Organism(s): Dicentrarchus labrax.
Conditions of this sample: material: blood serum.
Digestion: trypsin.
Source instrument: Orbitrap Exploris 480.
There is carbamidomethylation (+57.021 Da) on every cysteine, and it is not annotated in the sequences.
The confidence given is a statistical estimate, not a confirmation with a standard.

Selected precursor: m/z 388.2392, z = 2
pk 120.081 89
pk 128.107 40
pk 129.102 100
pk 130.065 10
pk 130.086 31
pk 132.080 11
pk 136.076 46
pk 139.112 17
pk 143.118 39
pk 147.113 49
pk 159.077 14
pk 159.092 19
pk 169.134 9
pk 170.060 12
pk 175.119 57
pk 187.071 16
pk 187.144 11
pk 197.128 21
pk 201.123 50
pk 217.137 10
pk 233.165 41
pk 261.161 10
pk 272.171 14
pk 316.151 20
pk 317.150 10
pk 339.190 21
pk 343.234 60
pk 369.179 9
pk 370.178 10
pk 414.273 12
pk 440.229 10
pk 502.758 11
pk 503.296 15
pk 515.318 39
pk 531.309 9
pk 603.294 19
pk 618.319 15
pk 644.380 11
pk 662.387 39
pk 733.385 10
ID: IFTAPVK (99%)
Calculated monoisotopic mass: 774.4640 Da | Explained intensity: 46% | Cleavages seen: 5 of 6 | Measured neutral mass: 774.464 Da | Termini: one end was not made by the enzyme | Order not fixed by the main ion series: P5-V6
What each peak is: 147.11 y1; 343.23 y3; 414.27 y4; 515.32 y5; 662.39 y6; 261.16 b2; 129.10 y1-H2O; 130.09 y1-NH3; 644.38 y6-H2O; 233.17 a2; 120.08 F immonium